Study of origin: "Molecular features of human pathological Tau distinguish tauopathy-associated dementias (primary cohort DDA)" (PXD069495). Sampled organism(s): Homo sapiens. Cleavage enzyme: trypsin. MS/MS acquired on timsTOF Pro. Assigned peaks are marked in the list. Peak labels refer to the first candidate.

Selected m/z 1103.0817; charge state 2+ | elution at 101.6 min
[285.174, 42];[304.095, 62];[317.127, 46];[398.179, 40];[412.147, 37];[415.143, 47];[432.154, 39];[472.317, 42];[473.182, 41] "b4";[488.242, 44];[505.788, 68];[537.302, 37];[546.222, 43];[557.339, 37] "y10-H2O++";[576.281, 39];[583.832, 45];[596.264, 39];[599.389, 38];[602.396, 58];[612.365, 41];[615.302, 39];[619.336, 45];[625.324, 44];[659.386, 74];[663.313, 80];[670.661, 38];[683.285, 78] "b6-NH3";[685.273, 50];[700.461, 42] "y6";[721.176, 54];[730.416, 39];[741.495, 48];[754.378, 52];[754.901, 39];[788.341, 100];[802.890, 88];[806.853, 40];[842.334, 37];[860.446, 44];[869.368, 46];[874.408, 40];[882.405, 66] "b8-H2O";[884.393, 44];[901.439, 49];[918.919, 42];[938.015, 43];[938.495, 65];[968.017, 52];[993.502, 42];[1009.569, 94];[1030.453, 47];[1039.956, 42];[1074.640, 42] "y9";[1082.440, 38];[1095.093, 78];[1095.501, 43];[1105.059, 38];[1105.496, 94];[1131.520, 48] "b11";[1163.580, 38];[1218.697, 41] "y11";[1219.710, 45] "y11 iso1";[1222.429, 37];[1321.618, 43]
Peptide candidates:
1) C(pam)PNSNLSLSSGFLNVLEVLK, 25%